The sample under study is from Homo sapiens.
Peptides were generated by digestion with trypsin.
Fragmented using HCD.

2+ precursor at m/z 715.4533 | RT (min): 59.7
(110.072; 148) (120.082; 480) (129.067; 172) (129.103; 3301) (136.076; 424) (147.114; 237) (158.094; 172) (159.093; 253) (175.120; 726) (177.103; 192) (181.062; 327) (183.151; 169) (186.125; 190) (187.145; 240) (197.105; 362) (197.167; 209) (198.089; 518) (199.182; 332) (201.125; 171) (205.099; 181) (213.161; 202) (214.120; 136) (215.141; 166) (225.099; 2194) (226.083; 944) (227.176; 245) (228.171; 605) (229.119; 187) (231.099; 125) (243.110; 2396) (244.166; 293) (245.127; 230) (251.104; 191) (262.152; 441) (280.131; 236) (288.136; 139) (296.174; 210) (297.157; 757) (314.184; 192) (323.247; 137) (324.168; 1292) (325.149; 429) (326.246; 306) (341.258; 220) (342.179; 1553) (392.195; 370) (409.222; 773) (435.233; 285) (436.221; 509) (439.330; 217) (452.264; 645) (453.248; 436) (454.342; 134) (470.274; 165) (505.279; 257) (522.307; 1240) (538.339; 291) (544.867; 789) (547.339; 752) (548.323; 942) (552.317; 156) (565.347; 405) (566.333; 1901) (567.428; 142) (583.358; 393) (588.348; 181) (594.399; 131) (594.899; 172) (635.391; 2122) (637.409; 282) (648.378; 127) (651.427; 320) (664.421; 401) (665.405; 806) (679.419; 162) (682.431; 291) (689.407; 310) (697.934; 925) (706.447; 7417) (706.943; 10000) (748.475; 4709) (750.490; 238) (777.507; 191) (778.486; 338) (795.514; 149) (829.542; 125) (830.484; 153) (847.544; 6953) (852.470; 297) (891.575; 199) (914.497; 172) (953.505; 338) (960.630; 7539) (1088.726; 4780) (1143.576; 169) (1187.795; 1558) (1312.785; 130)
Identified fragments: imm F = 120.082 | y1-17 = 158.094 | y1 = 175.120 | int(NV-28) = 186.125 | int(II-28) = 199.182 | int(LV) = 213.161 | int(NV) = 214.120 | b2-18 = 225.099 | b2-17 = 226.083 | int(II) = 227.176 | int(VK) = 228.171 | b2 = 243.110 | y2-17 = 245.127 | y2 = 262.152 | a3 = 314.184 | b3-18 = 324.168 | b3-17 = 325.149 | int(LVI) = 326.246 | int(VKL) = 341.258 | b3 = 342.179 | y3-17 = 392.195 | y3 = 409.222 | int(LVII) = 439.330 | b4-18 = 452.264 | b4-17 = 453.248 | int(KLVI) = 454.342 | b4 = 470.274 | y4-17 = 505.279 | y4 = 522.307 | y9(2+) = 544.867 | b5-18 = 565.347 | b5-17 = 566.333 | b5 = 583.358 | y10(2+) = 594.399 | y10(2+) 13C = 594.899 | y5 = 635.391 | y11(2+) = 651.427 | b6-18 = 664.421 | b6-17 = 665.405 | b6 = 682.431 | precursor-18(2+) = 706.447 | precursor-17(2+) = 706.943 | y6 = 748.475 | b7-18 = 777.507 | b7-17 = 778.486 | b7 = 795.514 | y7 = 847.544 | b8-17 = 891.575 | y8 = 960.630 | y9 = 1088.726 | y10 = 1187.795
Peptide matches:
1. QNVKLVIILFSR: 99%
Mods: none | Elemental formula: C67H116N18O16 | Calculated mass: 1428.8817 Da | Mass error: +7.3 ppm | Explained intensity: 81% | Protein: Chondroitin sulfate synthase 3 (CHSY3, Q70JA7) | Organism: Homo sapiens | Precursor neutral mass: 1428.892 Da